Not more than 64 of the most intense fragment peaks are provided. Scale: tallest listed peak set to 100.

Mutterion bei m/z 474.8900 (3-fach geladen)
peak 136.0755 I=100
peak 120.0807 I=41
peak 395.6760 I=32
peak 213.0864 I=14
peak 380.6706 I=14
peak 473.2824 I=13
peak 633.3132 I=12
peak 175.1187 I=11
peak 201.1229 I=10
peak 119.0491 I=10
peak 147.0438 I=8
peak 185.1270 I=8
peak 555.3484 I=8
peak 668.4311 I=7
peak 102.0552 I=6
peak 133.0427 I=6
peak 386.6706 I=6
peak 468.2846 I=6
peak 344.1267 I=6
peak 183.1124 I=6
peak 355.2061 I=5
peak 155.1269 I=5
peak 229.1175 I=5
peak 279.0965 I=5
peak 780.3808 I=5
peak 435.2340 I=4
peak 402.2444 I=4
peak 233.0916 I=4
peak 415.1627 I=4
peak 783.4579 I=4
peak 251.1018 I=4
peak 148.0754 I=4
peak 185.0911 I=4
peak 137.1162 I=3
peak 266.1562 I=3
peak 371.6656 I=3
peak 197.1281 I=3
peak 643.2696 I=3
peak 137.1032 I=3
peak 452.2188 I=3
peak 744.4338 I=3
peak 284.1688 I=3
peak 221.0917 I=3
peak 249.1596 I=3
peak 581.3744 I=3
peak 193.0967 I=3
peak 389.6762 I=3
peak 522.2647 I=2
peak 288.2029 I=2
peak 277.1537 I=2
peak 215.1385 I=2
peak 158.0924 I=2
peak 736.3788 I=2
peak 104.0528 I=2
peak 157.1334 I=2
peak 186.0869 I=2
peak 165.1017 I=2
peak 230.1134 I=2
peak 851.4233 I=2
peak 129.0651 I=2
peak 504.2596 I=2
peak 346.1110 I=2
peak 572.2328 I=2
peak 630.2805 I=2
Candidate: LDPDMAFC[Carbamidomethyl]ANIR
Est. probability: 99%
Mods: carbamidomethylation on C8 | Elemental formula: C60H95N17O19S2 | Calculated monoisotopic mass: 1421.6432 Da | Mass error: +3.5 ppm | Species: Homo sapiens | Neutral mass: 1421.648 Da | Order taken from the database: L1-D2, P3-M5
Matched peaks:
104.05  Imm-M
120.08  Imm-F
133.04  Imm-C(cam)
158.09  y1-NH3
175.12  y1
201.12  a2
229.12  b2
288.20  y2
344.13  internal PDM
402.24  y3
415.16  internal PDMA
473.28  y4
572.23  b5
633.31  y5
643.27  b6
780.38  y6
851.42  y7

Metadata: The sample is from Homo sapiens. The protein sample was treated with trypsin for digestion. The method of fragmentation was HCD.